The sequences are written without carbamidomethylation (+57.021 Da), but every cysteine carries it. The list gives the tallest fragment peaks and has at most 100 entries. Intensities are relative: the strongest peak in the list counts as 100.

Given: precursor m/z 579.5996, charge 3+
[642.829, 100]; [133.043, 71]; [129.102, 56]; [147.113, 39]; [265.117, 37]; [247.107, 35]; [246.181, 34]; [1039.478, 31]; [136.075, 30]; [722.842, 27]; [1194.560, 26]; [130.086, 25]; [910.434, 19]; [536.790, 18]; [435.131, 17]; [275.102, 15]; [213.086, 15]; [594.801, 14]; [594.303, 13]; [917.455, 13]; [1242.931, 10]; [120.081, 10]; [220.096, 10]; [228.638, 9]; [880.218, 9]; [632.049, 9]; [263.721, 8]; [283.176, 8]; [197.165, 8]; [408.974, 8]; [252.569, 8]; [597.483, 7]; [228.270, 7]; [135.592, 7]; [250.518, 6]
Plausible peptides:
#1 EYCPDIQRQGDEVK | 0.90
Modified residues: only the fixed ones
Calculated mass: 1735.7835 Da
Share of listed intensity explained: 67%
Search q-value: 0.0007
Taxon: Sparus aurata
Neutral mass: 1735.777 Da
Order not fixed by the main ion series: E1-Y2, I6-E12
Explained peaks: y11++ at 642.829; Imm-C(cam) at 133.043; y1-H2O at 129.102; y1 at 147.113; a2 at 265.117; y2 at 246.181; Imm-Y at 136.075; y12++ at 722.842; y1-NH3 at 130.086; y9++ at 536.790; b3-H2O at 435.131; b2-H2O at 275.102; internal-PD at 213.086; y10++ isotope at 594.801; y10++ at 594.303

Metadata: Species: Sparus aurata. Recorded for this sample: material: skin mucus; treatment: hypoxia. Peptides were produced with trypsin as the protease. The spectra were recorded on Q Exactive.